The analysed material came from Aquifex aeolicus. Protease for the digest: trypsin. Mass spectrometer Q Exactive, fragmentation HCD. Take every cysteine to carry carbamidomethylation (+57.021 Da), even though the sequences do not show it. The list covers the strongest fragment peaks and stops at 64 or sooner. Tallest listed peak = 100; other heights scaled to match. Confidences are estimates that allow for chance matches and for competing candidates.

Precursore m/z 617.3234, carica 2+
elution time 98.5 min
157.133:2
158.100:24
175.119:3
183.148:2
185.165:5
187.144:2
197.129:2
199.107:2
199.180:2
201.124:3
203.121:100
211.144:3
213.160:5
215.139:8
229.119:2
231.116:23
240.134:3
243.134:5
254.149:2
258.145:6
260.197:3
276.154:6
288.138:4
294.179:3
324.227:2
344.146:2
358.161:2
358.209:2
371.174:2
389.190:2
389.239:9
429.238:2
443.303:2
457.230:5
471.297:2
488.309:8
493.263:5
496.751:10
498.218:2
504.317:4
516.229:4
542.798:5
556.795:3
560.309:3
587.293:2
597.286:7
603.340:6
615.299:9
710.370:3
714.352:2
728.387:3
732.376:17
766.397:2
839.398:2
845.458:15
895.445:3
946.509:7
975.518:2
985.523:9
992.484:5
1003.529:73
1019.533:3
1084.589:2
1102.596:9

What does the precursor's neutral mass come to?
1232.632 Da; that is (m/z − 1.00728) times 2.

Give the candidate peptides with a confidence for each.
MVGTIEDVIEK, probability 0.99

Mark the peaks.
185.165 [int. VI-CO], 187.144 [int. TI-CO], 197.129 [int. TI-H2O], 203.121 [a2], 213.160 [int. VI], 215.139 [int. TI], 231.116 [b2], 243.134 [int. IE], 258.145 [y2-H2O], 276.154 [y2], 288.138 [b3], 344.146 [int. EDV], 358.161 [int. IED], 371.174 [b4-H2O], 389.239 [y3], 457.230 [int. IEDV], 488.309 [y4], 493.263 [y9-H2O^2+], 542.798 [y10-H2O^2+], 603.340 [y5], 732.376 [y6], 845.458 [y7], 946.509 [y8], 985.523 [y9-H2O], 1003.529 [y9], 1084.589 [y10-H2O], 1102.596 [y10]

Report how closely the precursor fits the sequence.
The theoretical value, m/z 617.3234, yields a relative error of 0.0 ppm.

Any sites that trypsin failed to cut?
Count: 0.